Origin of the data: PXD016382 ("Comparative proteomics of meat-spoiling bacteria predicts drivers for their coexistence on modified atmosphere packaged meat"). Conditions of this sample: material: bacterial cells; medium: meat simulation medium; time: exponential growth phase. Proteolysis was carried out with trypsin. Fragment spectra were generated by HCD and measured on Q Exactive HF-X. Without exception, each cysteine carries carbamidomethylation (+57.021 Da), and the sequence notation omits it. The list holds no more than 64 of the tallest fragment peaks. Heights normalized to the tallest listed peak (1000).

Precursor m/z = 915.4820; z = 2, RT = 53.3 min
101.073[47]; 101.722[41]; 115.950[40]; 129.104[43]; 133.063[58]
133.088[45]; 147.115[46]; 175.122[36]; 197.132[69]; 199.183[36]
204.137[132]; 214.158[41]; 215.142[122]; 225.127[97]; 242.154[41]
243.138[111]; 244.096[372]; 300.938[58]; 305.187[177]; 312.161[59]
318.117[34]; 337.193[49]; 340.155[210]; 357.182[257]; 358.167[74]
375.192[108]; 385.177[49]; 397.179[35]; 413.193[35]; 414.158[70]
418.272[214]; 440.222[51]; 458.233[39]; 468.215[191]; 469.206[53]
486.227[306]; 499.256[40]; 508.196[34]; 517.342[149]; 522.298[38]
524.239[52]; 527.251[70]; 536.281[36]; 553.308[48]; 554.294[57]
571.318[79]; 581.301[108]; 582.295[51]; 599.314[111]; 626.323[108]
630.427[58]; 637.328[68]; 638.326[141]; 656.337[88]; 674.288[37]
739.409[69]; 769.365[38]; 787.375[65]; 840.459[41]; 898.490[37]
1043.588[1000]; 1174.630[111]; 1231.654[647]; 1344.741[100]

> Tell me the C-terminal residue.
The residue is lysine (K).

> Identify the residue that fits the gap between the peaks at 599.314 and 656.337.
A difference of 57.023 is observed; it matches glycine (G), residue mass 57.021.

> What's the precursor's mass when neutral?
The m/z less the proton mass (1.00728), all multiplied by 2, is 1828.949 Da.

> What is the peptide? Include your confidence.
ELDQIGMPSNDIVLTGK
Probability: 99%
Other candidates: none close

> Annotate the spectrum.
y1 at 147.12; y2 at 204.14; y3 at 305.19; y4 at 418.27; y5 at 517.34; y6 at 630.43; y10 at 1043.59; y10^2+ at 522.30; y11 at 1174.63; y12 at 1231.65; y13 at 1344.74; b2 at 243.14; b3 at 358.17; b4 at 486.23; b5 at 599.31; b6 at 656.34; b7 at 787.38; y1-H2O at 129.10; b2-H2O at 225.13; b3-H2O at 340.16; b4-H2O at 468.22; b5-H2O at 581.30; b6-H2O at 638.33; b7-H2O at 769.37; a2 at 215.14; a4 at 458.23; a5 at 571.32; internal QI-CO at 214.16; internal QI at 242.15; internal DQ at 244.10; internal LDQ at 357.18; internal PSNDI at 527.25; internal PSNDIV at 626.32; Q immonium at 101.07

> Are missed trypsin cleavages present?
No, none.

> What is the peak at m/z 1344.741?
m/z: 1344.741 | Ion: y13 | Description: the last 13 residues (IGMPSNDIVLTGK), charge 1+

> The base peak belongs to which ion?
The peak at m/z 1043.588 comes from y10, that is, the last 10 residues (PSNDIVLTGK), charge 1+.

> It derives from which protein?
Multifunctional fusion protein (secF, A0A1D2LTY8, Brochothrix thermosphacta), residues 505 to 521; number of other genes with the same peptide: 1.